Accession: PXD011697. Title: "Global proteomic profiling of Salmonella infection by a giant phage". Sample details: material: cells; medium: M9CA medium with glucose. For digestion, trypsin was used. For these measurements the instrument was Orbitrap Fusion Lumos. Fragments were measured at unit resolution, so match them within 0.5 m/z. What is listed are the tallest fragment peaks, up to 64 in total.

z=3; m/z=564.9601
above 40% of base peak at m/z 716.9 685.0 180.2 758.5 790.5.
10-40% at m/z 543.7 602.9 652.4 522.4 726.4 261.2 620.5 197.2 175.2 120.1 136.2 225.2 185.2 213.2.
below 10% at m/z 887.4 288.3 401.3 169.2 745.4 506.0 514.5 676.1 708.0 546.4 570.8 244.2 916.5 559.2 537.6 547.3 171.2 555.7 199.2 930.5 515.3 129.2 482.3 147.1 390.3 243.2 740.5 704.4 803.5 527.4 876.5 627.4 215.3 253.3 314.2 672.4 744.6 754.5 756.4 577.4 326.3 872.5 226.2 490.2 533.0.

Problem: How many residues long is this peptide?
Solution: It has 13 residues.

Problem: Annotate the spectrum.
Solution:
y1	175.2
y2	288.3
y3	401.3
y8^2	546.4
y9^2	602.9
y10^2	652.4
y11^2	716.9
y12^2	790.5
b2	261.2
b3	390.3
b6	758.5
b7	887.4
y11-H2O^2	708.0
b2-H2O	243.2
b6-H2O	740.5

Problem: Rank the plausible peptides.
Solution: LM[Oxidation]EVIREEM[Oxidation]ELIR, 99%

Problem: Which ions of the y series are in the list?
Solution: y1, y2, y3, y8, y9, y10, y11 and y12.

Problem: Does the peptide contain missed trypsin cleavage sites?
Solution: Count: 1. Location: after R6.

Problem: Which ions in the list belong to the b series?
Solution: b2, b3, b6 and b7.

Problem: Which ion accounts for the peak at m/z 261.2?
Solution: m/z: 261.2 | Ion: b2 | Description: the first 2 residues (LM), charge 1+